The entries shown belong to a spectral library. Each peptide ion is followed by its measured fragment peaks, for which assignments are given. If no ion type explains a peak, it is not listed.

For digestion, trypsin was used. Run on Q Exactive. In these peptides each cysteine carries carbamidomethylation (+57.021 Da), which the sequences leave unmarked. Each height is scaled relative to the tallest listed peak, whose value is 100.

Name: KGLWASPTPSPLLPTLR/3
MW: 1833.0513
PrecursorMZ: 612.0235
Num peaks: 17
157.098 31 internal-SP-28
159.077 9 internal-AS
159.091 14 Imm-W
171.114 8 internal-GL
175.119 29 y(1)
183.149 15 internal-PL-28
185.093 10 internal-SP
211.144 29 internal-PL
405.265 28 y(7)(2+)
486.304 100 y(4)
599.386 41 y(5)
643.356 29 b(6)
809.524 82 y(7)
823.438 10 b(8)-18
841.457 48 b(8)
896.554 10 y(8)
993.607 14 y(9)
Match confidence: high

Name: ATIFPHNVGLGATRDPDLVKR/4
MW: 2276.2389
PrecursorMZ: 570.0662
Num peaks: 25
110.072 54 Imm-H
120.081 68 Imm-F
145.097 31 a(2)
173.091 25 b(2)
175.119 53 y(1)
187.144 25 internal-TI-28
215.139 17 internal-TI
230.114 33 internal-GAT
235.119 42 internal-PH
268.166 28 b(3)-18
364.227 9 y(6)(2+)
515.365 22 y(4)
583.322 100 y(16)(3+)
614.340 27 y(11)(2+)
615.673 58 y(17)(3+)
659.019 9 b(19)(3+)
664.694 10 y(18)(3+)
665.031 17 y(18)(3+) M+1
670.881 17 y(12)(2+)
699.399 53 y(13)(2+)
727.453 44 y(6)
748.928 31 y(14)(2+)
805.954 91 y(15)(2+)
874.492 32 y(16)(2+)
923.009 45 y(17)(2+)
Match confidence: high

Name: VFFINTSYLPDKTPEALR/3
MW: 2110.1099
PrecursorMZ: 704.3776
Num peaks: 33
120.081 100 Imm-F
136.075 14 Imm-Y
175.119 11 y(1)
216.097 8 internal-NT
219.149 54 a(2)
228.133 3 internal-IN
233.165 22 internal-FI-28
247.144 38 b(2)
251.103 5 internal-SY
261.159 9 internal-FI
341.179 2 internal-PDK
359.240 5 y(3)
375.200 3 internal-FIN
394.213 10 b(3)
513.781 10 y(9)(2+)
570.321 3 y(10)(2+)
585.337 15 y(5)
686.378 8 y(6)
695.371 3 y(12)(2+)
745.893 8 y(13)(2+)
794.409 2 y(14)-17(2+)
802.921 14 y(14)(2+)
803.422 16 b(14)-18(2+)
814.479 16 y(7)
859.457 9 y(15)(2+)
929.504 6 y(8)
932.998 11 y(16)(2+)
1006.534 3 y(17)(2+)
1026.557 72 y(9)
1139.644 12 y(10)
1302.706 9 y(11)
1389.733 7 y(12)
1490.779 2 y(13)
Match confidence: high